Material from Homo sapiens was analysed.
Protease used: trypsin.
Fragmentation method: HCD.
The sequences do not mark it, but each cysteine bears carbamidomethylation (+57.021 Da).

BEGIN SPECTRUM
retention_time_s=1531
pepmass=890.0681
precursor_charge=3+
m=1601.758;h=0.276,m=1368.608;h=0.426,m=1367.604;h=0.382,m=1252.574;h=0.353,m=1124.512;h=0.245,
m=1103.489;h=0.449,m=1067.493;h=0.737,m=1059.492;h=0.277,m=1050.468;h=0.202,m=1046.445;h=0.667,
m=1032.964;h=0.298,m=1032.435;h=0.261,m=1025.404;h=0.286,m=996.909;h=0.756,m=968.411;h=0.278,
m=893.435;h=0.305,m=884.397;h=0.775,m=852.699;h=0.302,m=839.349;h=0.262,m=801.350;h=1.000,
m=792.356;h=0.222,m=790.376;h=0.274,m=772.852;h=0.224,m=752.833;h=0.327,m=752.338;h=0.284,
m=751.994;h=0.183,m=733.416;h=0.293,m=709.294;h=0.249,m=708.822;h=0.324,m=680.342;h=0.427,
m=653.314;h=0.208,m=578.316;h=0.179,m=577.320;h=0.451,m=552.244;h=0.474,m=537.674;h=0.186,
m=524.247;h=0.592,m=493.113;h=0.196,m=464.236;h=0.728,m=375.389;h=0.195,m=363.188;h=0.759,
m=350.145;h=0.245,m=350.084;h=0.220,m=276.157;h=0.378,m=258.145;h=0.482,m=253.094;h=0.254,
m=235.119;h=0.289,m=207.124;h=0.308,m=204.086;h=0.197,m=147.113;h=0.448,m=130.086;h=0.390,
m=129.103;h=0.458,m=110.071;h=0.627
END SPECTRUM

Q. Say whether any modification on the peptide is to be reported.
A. No, none.

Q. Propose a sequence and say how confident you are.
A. LGEDHKQCVPHDQCACGVLTSEK
Confidence in the match: 0.99

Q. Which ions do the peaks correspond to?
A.
  110.071 immonium H
  129.103 y1-H2O
  130.086 y1-NH3
  147.113 y1
  207.124 PH-CO internal
  235.119 PH internal
  253.094 DH internal
  258.145 y2-H2O
  276.157 y2
  350.145 PHD internal
  363.188 y3
  464.236 y4
  524.247 a5
  552.244 b5
  577.320 y5
  680.342 b6
  708.822 b12^2+
  733.416 y7
  752.833 y13^2+
  772.852 b13^2+
  790.376 b7-H2O
  792.356 y14-H2O^2+
  801.350 y14^2+
  884.397 precursor-NH3^3+
  893.435 y8
  968.411 b8
  996.909 b17^2+
  1046.445 b18^2+
  1050.468 b9-NH3
  1067.493 b9
  1124.512 y10
  1252.574 y11
  1367.604 y12
  1368.608 y12 iso1

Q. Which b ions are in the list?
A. b5, b6, b8, b9, b12, b13, b17 and b18.